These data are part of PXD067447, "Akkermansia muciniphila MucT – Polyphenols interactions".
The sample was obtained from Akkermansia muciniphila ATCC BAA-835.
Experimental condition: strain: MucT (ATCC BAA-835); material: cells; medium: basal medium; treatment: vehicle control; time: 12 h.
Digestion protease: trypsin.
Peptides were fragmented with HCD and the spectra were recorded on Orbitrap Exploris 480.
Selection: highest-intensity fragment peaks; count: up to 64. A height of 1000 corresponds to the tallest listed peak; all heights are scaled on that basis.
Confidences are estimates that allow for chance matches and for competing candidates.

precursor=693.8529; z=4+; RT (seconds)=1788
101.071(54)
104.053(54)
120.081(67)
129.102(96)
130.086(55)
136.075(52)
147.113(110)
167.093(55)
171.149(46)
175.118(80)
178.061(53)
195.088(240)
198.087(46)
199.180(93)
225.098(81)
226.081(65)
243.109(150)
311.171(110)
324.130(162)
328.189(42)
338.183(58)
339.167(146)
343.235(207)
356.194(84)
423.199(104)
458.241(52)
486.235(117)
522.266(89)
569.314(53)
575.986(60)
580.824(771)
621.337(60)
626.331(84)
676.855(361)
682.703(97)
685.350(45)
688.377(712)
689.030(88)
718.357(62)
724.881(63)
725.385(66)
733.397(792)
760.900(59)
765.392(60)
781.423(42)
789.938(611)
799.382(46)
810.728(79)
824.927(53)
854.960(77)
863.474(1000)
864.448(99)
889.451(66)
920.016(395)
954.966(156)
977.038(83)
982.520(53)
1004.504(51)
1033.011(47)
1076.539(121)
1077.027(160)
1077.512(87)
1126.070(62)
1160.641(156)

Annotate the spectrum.
  147.113 y1
  343.235 y3
  725.385 y12++
  760.900 y13++
  824.927 y14++
  889.451 y15++
  954.966 y16++
  1004.504 y17++
  1033.011 y18++
  1076.539 y19++
  1126.070 y20++
  195.088 b2
  324.130 b3
  423.199 b4
  522.266 b5
  621.337 b6
  311.171 b6++
  765.392 b8
  864.448 b9
  810.728 b22+++
  129.102 y1-H2O
  130.086 y1-NH3
  167.093 a2
  328.189 internal EVV
  101.071 immonium Q
  104.053 immonium M
  136.075 immonium Y

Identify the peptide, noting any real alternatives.
1) GHEVVVSGVMEQAKDNYAMLRDPVK (confidence 99%)

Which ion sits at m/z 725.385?
The identity of the m/z 725.385 peak is y12++: the last 12 residues (KDNYAMLRDPVK), charge 2+.